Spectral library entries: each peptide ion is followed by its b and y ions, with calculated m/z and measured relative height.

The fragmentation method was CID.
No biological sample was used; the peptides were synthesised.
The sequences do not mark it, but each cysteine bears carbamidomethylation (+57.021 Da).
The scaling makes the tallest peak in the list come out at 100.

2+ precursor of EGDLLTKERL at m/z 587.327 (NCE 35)
288.203;12% y2
302.098;12% b3
323.698;4% y5++
380.240;12% y6++
415.182;7% b4
417.246;21% y3
436.782;40% y7++
494.295;13% y8++
521.780;76% b9++
522.806;47% y9++
528.266;8% b5
545.341;31% y4
629.314;6% b6
646.388;100% y5
757.409;2% b7
759.472;47% y6
872.556;7% y7
886.452;4% b8
987.583;1% y8

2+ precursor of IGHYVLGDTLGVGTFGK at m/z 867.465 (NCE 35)
308.172;6% b3
351.203;3% y3
452.250;3% y4
471.235;12% b4
509.272;19% y5
570.303;37% b5
608.340;6% y6
665.362;27% y7
683.388;51% b6
740.409;10% b7
778.446;8% y8
782.412;64% y15++
794.412;1% b16++
810.923;6% y16++
855.436;12% b8
879.493;19% y9
956.484;7% b9
994.520;15% y10
1051.542;100% y11
1069.568;15% b10
1126.589;8% b11
1164.626;69% y12
1225.658;26% b12
1263.694;41% y13
1282.679;5% b13
1383.727;4% b14
1426.758;24% y14
1530.795;3% b15
1587.817;1% b16

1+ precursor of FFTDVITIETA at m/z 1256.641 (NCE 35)
511.219;7% b4
610.287;11% b5
647.361;7% y6
723.371;48% b6
824.419;37% b7
937.503;100% b8
1066.546;59% b9
1167.593;80% b10

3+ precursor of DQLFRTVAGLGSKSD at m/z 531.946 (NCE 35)
221.077;3% y2
244.093;12% b2
349.172;5% y3
357.177;5% b3
381.201;3% b6++
417.222;42% y9++
430.735;24% b7++
436.204;15% y4
466.253;35% b8++
493.225;100% y5
494.764;25% b9++
504.245;4% b4
545.796;7% y11++
551.306;64% b10++
579.817;11% b11++
606.309;12% y6
619.330;18% y12++
623.333;10% b12++
660.346;4% b5
663.331;45% y7
675.872;42% y13++
687.380;13% b13++
730.896;26% b14++
734.368;45% y8
761.394;4% b6
860.462;12% b7
931.500;7% b8
988.521;10% b9
1101.605;1% b10

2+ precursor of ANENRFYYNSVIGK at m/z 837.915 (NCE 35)
317.218;32% y3
416.287;6% y4
503.319;10% y5
529.738;2% b8++
585.274;11% b5
586.760;8% b9++
617.362;12% y6
623.833;2% y10++
630.276;31% b10++
679.810;5% b11++
680.854;70% y11++
732.342;10% b6
736.352;5% b12++
745.375;8% y12++
764.863;2% b13++
780.425;21% y7
802.397;6% y13++
895.406;33% b7
943.488;9% y8
1058.469;30% b8
1090.557;11% y9
1172.512;23% b9
1246.658;1% y10
1259.544;21% b10
1358.612;100% b11
1360.701;5% y11
1471.696;80% b12
1528.718;19% b13

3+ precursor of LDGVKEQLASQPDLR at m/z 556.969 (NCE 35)
229.118;6% b2
250.645;6% y4++
286.140;1% b3
288.203;24% y2
314.674;2% y5++
358.190;11% y6++
385.208;12% b4
393.709;6% y7++
403.230;2% y3
442.248;12% b8++
450.251;2% y8++
477.766;19% b9++
500.283;100% y4
513.303;3% b5
514.280;1% y9++
521.282;11% b10++
585.312;49% b11++
628.341;15% y5
633.838;3% b12++
642.346;6% b6
691.352;12% b13++
692.383;3% y12++
715.373;43% y6
720.894;45% y13++
747.894;1% b14++
770.404;8% b7
778.407;9% y14++
786.410;12% y7
883.488;10% b8
954.525;11% b9
1041.557;3% b10
1169.616;3% b11

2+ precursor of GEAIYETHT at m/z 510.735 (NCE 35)
187.071;17% b2
244.111;5% y4++
257.124;3% y2
258.108;32% b3
325.643;2% y5++
358.172;11% y3
371.193;39% b4
382.185;7% y6++
417.703;22% y7++
451.206;9% b8++
482.225;12% y8++
487.215;32% y4
534.256;14% b5
650.278;100% y5
663.298;8% b6
763.362;25% y6
764.346;11% b7
834.399;29% y7
901.405;7% b8

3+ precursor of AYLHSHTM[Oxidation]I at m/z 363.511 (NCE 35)
132.102;3% y1
235.108;9% b2
243.129;1% b4++
348.192;100% b3
355.174;4% b6++
371.171;1% y6++
380.185;1% y3
405.698;17% b7++
427.713;54% y7++
479.216;75% b8++
509.245;23% y8++
517.244;19% y4

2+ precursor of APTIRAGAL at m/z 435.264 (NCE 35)
132.102;4% y1
169.097;14% b2
203.139;5% y2
260.160;1% y3
270.145;5% b3
331.198;6% y4
334.198;3% b7++
351.219;23% y7++
369.716;21% b8++
383.229;5% b4
399.745;100% y8++
487.299;22% y5
539.330;9% b5
600.383;17% y6
610.367;3% b6
667.389;5% b7
701.430;51% y7
738.426;11% b8
798.483;3% y8

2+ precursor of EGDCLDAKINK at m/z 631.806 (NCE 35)
261.156;24% y2
302.098;4% b3
374.240;24% y3
445.190;9% b8++
462.129;5% b4
481.260;100% y8++
502.335;20% y4
538.774;26% y9++
558.753;4% b10++
567.285;42% y10++
573.372;67% y5
575.213;12% b5
688.399;63% y6
690.240;23% b6
761.277;9% b7
801.483;29% y7
889.372;9% b8
961.514;16% y8
1002.456;24% b9
1076.541;2% y9
1116.499;22% b10
1133.562;2% y10